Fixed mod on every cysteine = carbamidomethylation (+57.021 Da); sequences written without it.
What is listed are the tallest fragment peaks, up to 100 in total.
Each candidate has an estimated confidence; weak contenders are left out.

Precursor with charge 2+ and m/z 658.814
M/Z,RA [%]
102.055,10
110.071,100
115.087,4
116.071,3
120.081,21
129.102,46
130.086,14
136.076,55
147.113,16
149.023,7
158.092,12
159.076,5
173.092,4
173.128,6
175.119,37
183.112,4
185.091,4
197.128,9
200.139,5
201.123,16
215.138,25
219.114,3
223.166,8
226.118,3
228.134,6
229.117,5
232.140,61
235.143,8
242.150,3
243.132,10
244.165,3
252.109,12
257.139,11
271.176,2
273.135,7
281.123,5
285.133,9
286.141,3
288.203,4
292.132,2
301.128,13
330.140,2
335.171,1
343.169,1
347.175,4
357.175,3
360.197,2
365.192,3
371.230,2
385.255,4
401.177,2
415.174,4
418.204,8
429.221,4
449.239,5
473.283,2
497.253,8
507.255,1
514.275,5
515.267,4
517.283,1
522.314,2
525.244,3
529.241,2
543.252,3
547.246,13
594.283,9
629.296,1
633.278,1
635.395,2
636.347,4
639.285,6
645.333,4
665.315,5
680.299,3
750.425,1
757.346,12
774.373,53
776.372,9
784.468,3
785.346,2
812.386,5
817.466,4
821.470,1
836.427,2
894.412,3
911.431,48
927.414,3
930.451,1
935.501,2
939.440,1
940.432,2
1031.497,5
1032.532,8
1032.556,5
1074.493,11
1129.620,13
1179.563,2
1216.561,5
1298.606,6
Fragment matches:
y1+ +R: 175.119
y2+ +G: 232.140
y4+ +AD: 418.204
y5+ +E: 547.246
y7+ +NI: 774.373
y8+ +H: 911.431
y9+ +Y: 1074.493
b2+ +EL: 243.132
b4+ +YH: 543.252
y1-NH3+: 158.092
y3-NH3+: 330.140
y4-NH3+: 401.177
y5-H2O+: 529.241
y7-NH3+: 757.346
y8-NH3+: 894.412
b4-H2O+: 525.244
b5-H2O+: 639.285
a1+: 102.055
a2+: 215.138
internal NI-CO: 200.139
internal NI: 228.134
internal HN: 252.109
internal YH-CO: 273.135
internal YH: 301.128
internal NIE: 357.175
internal HNI: 365.192
internal YHN: 415.174
imm H: 110.071
imm Y: 136.076
Rank 1: ELYHNIEADGR (prob. 99%)
Modifications: none
Formula: C56H85N17O20
Cleavages seen: 7 of 10
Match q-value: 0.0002
Source protein: Aromatic-L-amino-acid decarboxylase (A0A3Q0KST2)
Position in protein: 446-456
Organism: Schistosoma mansoni
Stretches of unproven order: E1-L2, N5-I6, A8-D9

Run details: Taxonomy: Schistosoma mansoni. Experimental condition: material: male posterior third (back end); time: adult, 45 days after mouse infection; sex: male. The protease used was trypsin.